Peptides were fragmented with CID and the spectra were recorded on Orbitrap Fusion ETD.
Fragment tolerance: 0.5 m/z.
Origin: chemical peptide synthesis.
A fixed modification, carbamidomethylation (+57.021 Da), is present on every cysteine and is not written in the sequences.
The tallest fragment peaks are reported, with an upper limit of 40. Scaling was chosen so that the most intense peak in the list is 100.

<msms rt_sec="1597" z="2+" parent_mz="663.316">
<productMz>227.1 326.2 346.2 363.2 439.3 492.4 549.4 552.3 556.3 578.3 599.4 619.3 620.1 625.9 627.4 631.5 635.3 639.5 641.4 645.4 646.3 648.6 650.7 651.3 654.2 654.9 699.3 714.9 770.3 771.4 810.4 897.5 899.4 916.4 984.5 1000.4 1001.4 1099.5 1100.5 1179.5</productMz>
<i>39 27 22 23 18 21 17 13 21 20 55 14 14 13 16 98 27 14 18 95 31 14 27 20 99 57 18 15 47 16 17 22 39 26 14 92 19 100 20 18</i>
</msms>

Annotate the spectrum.
| m/z | ion |
|---|---|
| 439.3 | y3 +YEK |
| 552.3 | y4 +L |
| 699.3 | y5 +M(ox) |
| 770.3 | y6 +A |
| 899.4 | y7 +E |
| 1000.4 | y8 +T |
| 1099.5 | y9 +V |
| 227.1 | b2 +PE |
| 326.2 | b3 +V |
| 556.3 | b5 +TE |
| 627.4 | b6 +A |
| 1179.5 | b10 |
| 654.2 | precursor-H2O(2+) |
| 771.4 | y6 13C |
| 1001.4 | y8 13C |
| 1100.5 | y9 13C |

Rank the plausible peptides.
PEVTEAM(ox)LYEK - 0.99